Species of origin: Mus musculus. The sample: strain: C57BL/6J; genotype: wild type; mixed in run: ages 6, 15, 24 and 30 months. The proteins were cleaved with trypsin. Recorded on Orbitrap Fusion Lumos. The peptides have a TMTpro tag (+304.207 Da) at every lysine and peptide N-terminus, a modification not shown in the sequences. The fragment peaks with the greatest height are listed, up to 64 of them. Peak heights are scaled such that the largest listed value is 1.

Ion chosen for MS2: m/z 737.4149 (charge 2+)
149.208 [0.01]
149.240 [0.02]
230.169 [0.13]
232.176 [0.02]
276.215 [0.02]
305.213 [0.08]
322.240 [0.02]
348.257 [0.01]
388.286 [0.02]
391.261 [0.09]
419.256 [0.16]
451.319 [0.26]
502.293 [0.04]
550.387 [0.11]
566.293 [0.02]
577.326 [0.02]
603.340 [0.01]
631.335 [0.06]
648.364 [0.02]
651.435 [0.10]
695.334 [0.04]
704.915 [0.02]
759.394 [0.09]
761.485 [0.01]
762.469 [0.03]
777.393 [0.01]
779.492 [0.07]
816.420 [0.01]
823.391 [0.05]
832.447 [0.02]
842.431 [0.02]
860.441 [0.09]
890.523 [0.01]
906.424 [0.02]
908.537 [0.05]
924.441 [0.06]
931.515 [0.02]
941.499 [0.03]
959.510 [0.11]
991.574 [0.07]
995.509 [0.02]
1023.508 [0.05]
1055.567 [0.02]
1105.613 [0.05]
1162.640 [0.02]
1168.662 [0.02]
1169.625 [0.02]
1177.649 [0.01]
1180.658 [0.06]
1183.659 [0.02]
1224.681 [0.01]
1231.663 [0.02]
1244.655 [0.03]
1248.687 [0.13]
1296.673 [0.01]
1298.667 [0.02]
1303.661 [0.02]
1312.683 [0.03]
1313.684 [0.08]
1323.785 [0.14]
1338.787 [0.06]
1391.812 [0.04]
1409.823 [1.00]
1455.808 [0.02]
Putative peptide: NM(+15.99)EQTVK (99%)
PTMs: oxidation on M2 | Chemical formula: C50[13C]14H110N12[15N]4O20S | Calculated monoisotopic mass: 1472.8154 Da | Precursor mass error: -0.1 ppm | Backbone bonds with an ion: 6 of 6 | Residues whose order the peaks leave open: none
Peak labels: y1 = 451.319 | y2 = 550.387 | y3 = 651.435 | y4 = 779.492 | y5 = 908.537 | y6 = 1055.567 | b1 = 419.256 | b2 = 566.293 | b3 = 695.334 | b4 = 823.391 | b5 = 924.441 | b6 = 1023.508 | y4-H2O = 761.485 | y4-NH3 = 762.469 | y5-H2O = 890.523 | y6-CH4SO = 991.574 | b2-CH4SO = 502.293 | b3-CH4SO = 631.335 | b4-CH4SO = 759.394 | b5-CH4SO = 860.441 | b5-H2O = 906.424 | b6-CH4SO = 959.510 | a1 = 391.261 | a6 = 995.509 | whole tag = 305.213